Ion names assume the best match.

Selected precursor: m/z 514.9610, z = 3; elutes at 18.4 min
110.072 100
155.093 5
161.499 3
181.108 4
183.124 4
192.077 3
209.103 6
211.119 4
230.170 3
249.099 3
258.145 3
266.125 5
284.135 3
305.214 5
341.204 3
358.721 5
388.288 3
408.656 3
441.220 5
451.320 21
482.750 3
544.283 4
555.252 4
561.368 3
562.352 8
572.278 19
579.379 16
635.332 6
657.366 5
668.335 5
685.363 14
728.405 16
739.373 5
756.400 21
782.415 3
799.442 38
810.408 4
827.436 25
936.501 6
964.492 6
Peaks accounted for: 110.072: imm. H, 799.442: a(8), 827.436: b(8), 451.320: y(1), 756.400: b(7), 572.278: b(5), 728.405: a(7), 579.379: y(2), 685.363: b(6), 562.352: y(2)-NH3, 964.492: b(9), 936.501: a(9), 209.103: int. AH, 358.721: y(3)++, 305.214: intact tag, 668.335: b(6)-NH3, 657.366: a(6), 266.125: int. HQ, 739.373: b(7)-NH3, 544.283: a(5), 555.252: b(5)-NH3, 211.119: b(2)-NH3, 181.108: int. AH-CO, 810.408: b(8)-NH3, 561.368: y(2)-H2O, 482.750: b(9)++
Possible sequences:
1. RAQSELAAHQK[TMTpro] 0.99
Modified residues: a TMTpro tag on K11 | Elemental formula: C59[13C]7H112N20[15N]2O20 | Calculated monoisotopic mass: 1541.8599 Da | Error: +0.8 ppm | Share of listed intensity explained: 88% | Backbone bonds with an ion: 6 of 10 | From protein: Proteasome subunit alpha type-1 (PSMA1, P25786) | Protein positions: 51-61 | Taxon: Homo sapiens | Neutral mass: 1541.861 Da

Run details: Sample origin: Homo sapiens. Experimental condition: strain: HEK293; material: cells; fraction: 2. Protease for the digest: trypsin. Acquired on Q Exactive with HCD.